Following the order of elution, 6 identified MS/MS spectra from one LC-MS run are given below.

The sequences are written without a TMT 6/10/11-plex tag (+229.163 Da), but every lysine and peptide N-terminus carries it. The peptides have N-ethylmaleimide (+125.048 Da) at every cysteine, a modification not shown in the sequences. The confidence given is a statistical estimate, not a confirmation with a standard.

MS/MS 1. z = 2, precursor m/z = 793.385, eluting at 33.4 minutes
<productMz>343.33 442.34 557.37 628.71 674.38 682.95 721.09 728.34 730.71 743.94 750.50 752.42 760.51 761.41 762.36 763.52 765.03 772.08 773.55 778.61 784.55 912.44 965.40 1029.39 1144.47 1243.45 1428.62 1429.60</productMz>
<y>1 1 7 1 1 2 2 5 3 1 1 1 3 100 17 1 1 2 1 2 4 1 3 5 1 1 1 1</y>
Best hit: LVDTCYQSM[+15.9949]R
Conf.: 90%
Modifications: oxidation on M9 | Calculated monoisotopic mass: 1584.7479 Da | Bonds covered: 1 of 9 | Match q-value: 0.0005 | Precursor neutral mass: 1584.755 Da
Ions assigned: 1029.39 [y7] | 557.37 [b3] | 784.55 [p-H2O++]

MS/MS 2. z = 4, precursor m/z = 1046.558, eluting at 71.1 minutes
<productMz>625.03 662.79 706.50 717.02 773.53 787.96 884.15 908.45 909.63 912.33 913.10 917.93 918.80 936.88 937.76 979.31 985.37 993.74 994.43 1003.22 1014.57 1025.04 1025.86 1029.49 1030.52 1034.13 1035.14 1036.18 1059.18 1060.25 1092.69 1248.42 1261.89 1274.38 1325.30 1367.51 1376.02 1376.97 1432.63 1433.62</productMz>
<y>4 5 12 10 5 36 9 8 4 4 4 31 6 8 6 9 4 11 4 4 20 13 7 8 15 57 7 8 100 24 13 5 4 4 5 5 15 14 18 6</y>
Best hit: AKDKESLDPSNLMPPPNQTPSPDQPFTLSTSR
Conf.: 90%
Modifications: only the fixed ones | Calculated monoisotopic mass: 4182.1876 Da | Bonds covered: 10 of 31 | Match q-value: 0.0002 | Precursor neutral mass: 4182.203 Da
Ions assigned: 908.45 [y8] | 1248.42 [y11] | 1432.63 [y13] | 717.02 [y13++] | 985.37 [y18++] | 1034.13 [y19++] | 773.53 [b3] | 787.96 [b8++] | 993.74 [b12++] | 1059.18 [b13++] | 1261.89 [b17++] | 884.15 [b18+++] | 1376.02 [b19++] | 917.93 [b19+++] | 979.31 [b21+++] | 1092.69 [b24+++] | 1025.04 [y19-H2O++] | 909.63 [y8 isotope] | 1433.62 [y13 isotope]

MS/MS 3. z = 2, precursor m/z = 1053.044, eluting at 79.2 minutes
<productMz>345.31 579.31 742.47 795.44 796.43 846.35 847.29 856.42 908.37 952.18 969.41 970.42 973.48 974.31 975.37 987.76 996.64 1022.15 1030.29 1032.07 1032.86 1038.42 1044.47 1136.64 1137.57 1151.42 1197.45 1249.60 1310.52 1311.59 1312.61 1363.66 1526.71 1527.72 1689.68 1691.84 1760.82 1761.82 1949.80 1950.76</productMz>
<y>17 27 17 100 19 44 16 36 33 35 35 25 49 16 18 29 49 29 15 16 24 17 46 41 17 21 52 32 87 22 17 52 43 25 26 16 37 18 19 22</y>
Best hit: DAYYNLCLPQRPNAL
Conf.: 99%
Modifications: only the fixed ones | Calculated monoisotopic mass: 2104.0615 Da | Bonds covered: 11 of 14 | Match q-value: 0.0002 | Precursor neutral mass: 2104.073 Da
Ions assigned: 795.44 [y7] | 908.37 [y8] | 1136.64 [y9] | 1249.60 [y10] | 1363.66 [y11] | 1526.71 [y12] | 1689.68 [y13] | 1760.82 [y14] | 345.31 [b1] | 579.31 [b3] | 742.47 [b4] | 856.42 [b5] | 969.41 [b6] | 1197.45 [b7] | 1310.52 [b8] | 1691.84 [b11] | 846.35 [b11++] | 952.18 [b13++] | 987.76 [b14++] | 796.43 [y7 isotope] | 970.42 [b6 isotope] | 1137.57 [y9 isotope] | 1311.59 [b8 isotope] | 1527.72 [y12 isotope] | 1761.82 [y14 isotope]

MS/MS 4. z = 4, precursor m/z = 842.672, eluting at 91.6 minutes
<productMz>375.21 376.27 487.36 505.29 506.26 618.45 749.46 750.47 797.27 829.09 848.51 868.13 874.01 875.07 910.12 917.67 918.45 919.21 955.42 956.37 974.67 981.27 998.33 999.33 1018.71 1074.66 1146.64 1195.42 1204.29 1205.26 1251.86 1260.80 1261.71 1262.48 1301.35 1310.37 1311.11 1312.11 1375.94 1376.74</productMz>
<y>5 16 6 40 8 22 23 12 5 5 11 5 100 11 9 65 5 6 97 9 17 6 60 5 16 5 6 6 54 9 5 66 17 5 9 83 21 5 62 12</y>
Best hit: IPHIPGTLEDEEEEEDNDDIVMLEK
Conf.: 90%
Modifications: only the fixed ones | Calculated monoisotopic mass: 3366.6430 Da | Bonds covered: 8 of 24 | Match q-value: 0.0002 | Precursor neutral mass: 3366.659 Da
Ions assigned: 376.27 [y1] | 505.29 [y2] | 618.45 [y3] | 749.46 [y4] | 375.21 [y4++] | 848.51 [y5] | 910.12 [b14++] | 974.67 [b15++] | 1204.29 [b19++] | 1260.80 [b20++] | 1310.37 [b21++] | 1375.94 [b22++] | 487.36 [y2-H2O] | 1301.35 [b21-H2O++] | 506.26 [y2 isotope] | 750.47 [y4 isotope]

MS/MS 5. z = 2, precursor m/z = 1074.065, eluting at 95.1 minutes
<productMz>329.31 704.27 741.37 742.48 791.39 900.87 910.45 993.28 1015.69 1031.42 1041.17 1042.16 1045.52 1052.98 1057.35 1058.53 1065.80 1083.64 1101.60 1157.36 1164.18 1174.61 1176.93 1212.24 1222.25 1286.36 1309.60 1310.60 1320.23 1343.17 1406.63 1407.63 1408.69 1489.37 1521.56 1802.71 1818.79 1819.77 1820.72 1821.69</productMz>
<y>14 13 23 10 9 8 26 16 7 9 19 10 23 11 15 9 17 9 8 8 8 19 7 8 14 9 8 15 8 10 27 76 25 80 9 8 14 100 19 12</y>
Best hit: VPNSNPPEYEFLWGLR
Conf.: 90%
Modifications: only the fixed ones | Calculated monoisotopic mass: 2146.1050 Da | Bonds covered: 6 of 15 | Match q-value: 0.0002 | Precursor neutral mass: 2146.115 Da
Ions assigned: 791.39 [y6] | 1083.64 [y8] | 1309.60 [y10] | 1406.63 [y11] | 704.27 [y11++] | 1818.79 [y15] | 329.31 [b1] | 741.37 [b5] | 1802.71 [b13] | 900.87 [y15-H2O++] | 742.48 [b5 isotope]

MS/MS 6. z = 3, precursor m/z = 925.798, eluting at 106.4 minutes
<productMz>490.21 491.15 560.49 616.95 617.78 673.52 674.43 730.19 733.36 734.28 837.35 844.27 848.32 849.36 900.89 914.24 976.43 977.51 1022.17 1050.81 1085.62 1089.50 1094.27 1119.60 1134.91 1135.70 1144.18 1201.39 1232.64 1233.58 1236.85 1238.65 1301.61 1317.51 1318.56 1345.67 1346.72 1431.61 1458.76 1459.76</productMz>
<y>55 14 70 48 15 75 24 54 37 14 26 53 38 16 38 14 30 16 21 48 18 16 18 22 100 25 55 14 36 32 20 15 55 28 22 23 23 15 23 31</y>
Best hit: AYMQNPNAIILCIQDGSVDAER
Conf.: 90%
Modifications: only the fixed ones | Calculated monoisotopic mass: 2774.3570 Da | Bonds covered: 15 of 21 | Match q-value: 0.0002 | Precursor neutral mass: 2774.372 Da
Ions assigned: 490.21 [y4] | 733.36 [y7] | 848.32 [y8] | 976.43 [y9] | 1089.50 [y10] | 1317.51 [y11] | 837.35 [b5] | 1119.60 [b8] | 1232.64 [b9] | 616.95 [b9++] | 1345.67 [b10] | 1458.76 [b11] | 730.19 [b11++] | 844.27 [b12++] | 900.89 [b13++] | 1022.17 [b15++] | 1050.81 [b16++] | 1094.27 [b17++] | 1201.39 [b19++] | 1236.85 [b20++] | 1301.61 [b21++] | 491.15 [y4 isotope] | 734.28 [y7 isotope] | 849.36 [y8 isotope] | 977.51 [y9 isotope] | 1233.58 [b9 isotope] | 1318.56 [y11 isotope] | 1346.72 [b10 isotope]

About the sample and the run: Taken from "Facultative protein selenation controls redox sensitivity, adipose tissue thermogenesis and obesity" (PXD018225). Sample from Mus musculus. Proteins were cut into peptides with trypsin. The spectra come from LTQ Orbitrap Velos, and fragmentation was by CID. Fragment tolerance: 0.5 m/z.